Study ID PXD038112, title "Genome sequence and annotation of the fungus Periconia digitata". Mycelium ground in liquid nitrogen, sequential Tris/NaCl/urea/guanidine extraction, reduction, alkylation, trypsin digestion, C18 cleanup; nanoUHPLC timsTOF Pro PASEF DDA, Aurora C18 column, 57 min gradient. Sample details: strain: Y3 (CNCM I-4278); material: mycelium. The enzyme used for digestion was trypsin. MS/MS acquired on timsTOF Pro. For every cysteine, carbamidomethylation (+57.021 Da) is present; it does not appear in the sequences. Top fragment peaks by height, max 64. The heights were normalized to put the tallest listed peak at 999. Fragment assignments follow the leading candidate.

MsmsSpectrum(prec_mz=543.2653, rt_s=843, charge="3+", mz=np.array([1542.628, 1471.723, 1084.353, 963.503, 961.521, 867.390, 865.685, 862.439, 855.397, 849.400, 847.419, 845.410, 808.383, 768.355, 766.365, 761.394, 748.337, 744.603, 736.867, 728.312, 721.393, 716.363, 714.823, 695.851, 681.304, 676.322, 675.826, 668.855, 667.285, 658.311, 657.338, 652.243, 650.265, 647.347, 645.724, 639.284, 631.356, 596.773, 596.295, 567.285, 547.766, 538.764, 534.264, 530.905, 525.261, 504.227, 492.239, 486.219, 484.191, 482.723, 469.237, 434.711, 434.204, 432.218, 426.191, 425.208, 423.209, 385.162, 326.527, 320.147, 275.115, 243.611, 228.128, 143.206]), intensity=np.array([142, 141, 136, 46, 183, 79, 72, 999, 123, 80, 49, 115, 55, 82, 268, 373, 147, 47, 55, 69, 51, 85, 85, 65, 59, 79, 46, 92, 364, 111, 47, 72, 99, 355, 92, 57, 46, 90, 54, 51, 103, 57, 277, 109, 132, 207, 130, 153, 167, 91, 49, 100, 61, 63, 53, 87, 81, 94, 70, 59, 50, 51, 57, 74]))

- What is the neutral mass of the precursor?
  1626.774 Da, i.e. (m/z − 1.00728) × 3.

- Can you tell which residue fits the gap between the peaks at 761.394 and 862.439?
  Gap: 101.045 | Match: threonine (T) | Residue mass: 101.048

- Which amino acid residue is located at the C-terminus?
  K, that is, lysine.

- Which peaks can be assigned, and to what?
  862.439,y8
761.394,y7
667.285,b5
647.347,y6
534.264,y5
766.365,b6
504.227,b4
961.521,y9
486.219,b4-H2O
748.337,b6-H2O
492.239,internal QTYV
845.410,y8-NH3
547.766,b9++
650.265,b5-NH3
482.723,b8-NH3++
425.208,b7-H2O++
423.209,y8-NH3++
849.400,b7-H2O
867.390,b7
434.204,b7++
538.764,b9-H2O++
736.867,y13-H2O++
243.611,b4-H2O++
675.826,b12++

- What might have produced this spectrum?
    HHQTYVTNLNAAMK - 0.99

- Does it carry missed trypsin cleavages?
  The peptide contains none.

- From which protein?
  Superoxide dismutase (PDIGIT_LOCUS9213, A0A9W4UK25), residues 66 to 79.

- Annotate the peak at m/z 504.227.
  m/z: 504.227 | Ion: b4 | Description: the first 4 residues (HHQT), charge 1+